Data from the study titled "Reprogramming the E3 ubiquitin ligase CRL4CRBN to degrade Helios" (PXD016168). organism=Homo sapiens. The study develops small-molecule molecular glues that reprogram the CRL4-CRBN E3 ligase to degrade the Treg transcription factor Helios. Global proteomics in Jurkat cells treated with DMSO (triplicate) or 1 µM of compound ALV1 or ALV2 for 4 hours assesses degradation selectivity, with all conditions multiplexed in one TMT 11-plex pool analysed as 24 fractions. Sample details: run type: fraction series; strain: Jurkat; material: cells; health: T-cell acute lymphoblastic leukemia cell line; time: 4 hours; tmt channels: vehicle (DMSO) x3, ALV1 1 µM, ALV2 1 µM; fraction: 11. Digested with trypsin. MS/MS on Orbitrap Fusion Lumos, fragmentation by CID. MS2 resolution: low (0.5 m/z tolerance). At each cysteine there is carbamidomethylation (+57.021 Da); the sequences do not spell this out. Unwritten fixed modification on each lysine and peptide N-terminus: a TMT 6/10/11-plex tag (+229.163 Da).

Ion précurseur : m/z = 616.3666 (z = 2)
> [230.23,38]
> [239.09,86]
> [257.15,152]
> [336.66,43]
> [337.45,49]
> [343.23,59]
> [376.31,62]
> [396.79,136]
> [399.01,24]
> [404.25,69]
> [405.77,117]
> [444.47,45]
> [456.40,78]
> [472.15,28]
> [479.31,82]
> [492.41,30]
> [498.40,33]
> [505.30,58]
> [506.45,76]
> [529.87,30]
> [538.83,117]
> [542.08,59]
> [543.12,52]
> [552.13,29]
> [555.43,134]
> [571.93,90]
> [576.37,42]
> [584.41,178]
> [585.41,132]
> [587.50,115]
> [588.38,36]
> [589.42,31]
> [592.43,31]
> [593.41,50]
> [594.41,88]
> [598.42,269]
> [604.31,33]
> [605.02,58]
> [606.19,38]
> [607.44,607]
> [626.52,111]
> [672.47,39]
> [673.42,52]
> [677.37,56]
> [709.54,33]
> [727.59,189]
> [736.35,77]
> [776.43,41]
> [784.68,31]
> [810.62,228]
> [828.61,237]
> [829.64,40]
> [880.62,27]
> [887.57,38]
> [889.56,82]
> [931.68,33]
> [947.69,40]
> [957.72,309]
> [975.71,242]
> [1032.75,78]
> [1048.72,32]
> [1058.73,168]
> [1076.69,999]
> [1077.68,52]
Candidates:
1. LLVATTFTH (99%)
Mods: only the fixed ones; Elemental formula: C55[13C]4H95N12[15N]O15; Mass error: +0.9 ppm; Cleavages seen: 8 of 8; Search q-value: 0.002; Protein match: Isoleucine--tRNA ligase, cytoplasmic (IARS1, P41252); Location: 387-395; Protein's organism: Homo sapiens; Precursor neutral mass: 1230.719 Da; Termini: one end was not made by the enzyme
Peak assignments: 239.09 [y2-H2O]; 257.15 [y2]; 343.23 [b1]; 404.25 [y3]; 456.40 [b2]; 505.30 [y4]; 555.43 [b3]; 607.44 [precursor-H2O^2+]; 626.52 [b4]; 677.37 [y6]; 709.54 [b5-H2O]; 727.59 [b5]; 776.43 [y7]; 810.62 [b6-H2O]; 828.61 [b6]; 829.64 [b6 13C]; 889.56 [y8]; 947.69 [a7]; 957.72 [b7-H2O]; 975.71 [b7]; 1048.72 [a8]; 1058.73 [b8-H2O]; 1076.69 [b8]; 1077.68 [b8 13C]